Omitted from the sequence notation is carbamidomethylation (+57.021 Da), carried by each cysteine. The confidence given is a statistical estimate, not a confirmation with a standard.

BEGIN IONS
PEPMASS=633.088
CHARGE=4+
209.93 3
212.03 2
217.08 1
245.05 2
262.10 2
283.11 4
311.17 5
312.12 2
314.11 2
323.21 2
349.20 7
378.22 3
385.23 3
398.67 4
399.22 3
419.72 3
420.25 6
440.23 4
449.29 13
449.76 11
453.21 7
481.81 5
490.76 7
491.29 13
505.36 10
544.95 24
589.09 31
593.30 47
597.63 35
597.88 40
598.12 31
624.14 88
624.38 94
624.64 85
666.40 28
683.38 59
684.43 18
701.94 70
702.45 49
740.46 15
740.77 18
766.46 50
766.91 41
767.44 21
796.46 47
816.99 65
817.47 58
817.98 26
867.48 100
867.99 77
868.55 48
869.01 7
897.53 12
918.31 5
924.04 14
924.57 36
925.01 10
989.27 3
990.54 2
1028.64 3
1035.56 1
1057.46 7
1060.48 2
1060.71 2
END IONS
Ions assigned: y2 +DK (262.10) | y12²⁺ (701.94) | y13²⁺ +E (766.46) | y14²⁺ +T (816.99) | y15²⁺ +T (867.48) | y16²⁺ +I (924.04) | y20³⁺ (740.77) | b3 +AAS[-18.0106] (212.03) | b4 +V (311.17) | b8 (683.38) | b9 +I (796.46) | b10 +T (897.53) | b10²⁺ (449.29) | y2-NH3 (245.05) | y11²⁺ or b8-NH3 (666.40) | b8 13C (684.43)
Best candidate: AAS[-18.0106]VAGLMITTEAMITELPKKEDK - doubtful, 35%

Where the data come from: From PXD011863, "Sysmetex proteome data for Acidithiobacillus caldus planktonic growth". Organism: Acidithiobacillus caldus. Sample details: material: planktonic cells. Proteolytic enzyme: trypsin. The mass spectrometer used for acquisition was LTQ Orbitrap Elite. The fragment scans are low resolution (about ±0.5 m/z).